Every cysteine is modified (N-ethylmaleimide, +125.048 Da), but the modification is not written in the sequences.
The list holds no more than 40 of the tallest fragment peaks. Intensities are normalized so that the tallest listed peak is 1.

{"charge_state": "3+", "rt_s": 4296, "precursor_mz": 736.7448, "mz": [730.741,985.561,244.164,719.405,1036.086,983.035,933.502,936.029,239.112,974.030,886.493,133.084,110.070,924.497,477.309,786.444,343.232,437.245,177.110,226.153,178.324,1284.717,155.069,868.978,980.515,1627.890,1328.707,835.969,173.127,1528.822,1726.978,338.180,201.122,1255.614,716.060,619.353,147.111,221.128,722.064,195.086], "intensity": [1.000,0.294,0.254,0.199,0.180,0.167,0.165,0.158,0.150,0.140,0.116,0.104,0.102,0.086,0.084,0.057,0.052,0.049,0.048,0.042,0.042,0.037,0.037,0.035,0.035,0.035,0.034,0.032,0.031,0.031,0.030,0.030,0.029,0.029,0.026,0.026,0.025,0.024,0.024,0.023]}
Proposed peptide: HTVVTVSTVTDDVRLLEVPK, confident
PTMs: none
Mass error: -1.6 ppm
Matched intensity: 83%
Precursor neutral mass: 2207.213 Da
Residues whose order the peaks leave open: S7-V9, T10-D12, V13-L16
Interpreted peaks:
mz,ion
110.070,H immonium
147.111,y1
173.127,TV-CO internal
201.122,TV internal
226.153,y2-H2O
239.112,b2
244.164,y2
338.180,b3
343.232,y3
437.245,b4
477.309,y8(2+)
619.353,b6-H2O
730.741,prec-H2O(3+)
786.444,y14(2+)
835.969,y15(2+)
868.978,b16(2+)
886.493,y16(2+)
924.497,b9
933.502,b17(2+)
936.029,y17(2+)
974.030,b18-H2O(2+)
983.035,b18(2+)
985.561,y18(2+)
1036.086,y19(2+)
1255.614,b12
1284.717,y11

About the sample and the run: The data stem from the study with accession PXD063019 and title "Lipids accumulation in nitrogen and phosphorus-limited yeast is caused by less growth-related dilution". The study's record names Yarrowia lipolytica and Rhodotorula toruloides. The sample: strain: IFO0880; material: cells; method: label-free data-dependent acquisition, Orbitrap Fusion Lumos. Cleavage enzyme: trypsin. The method of fragmentation was HCD.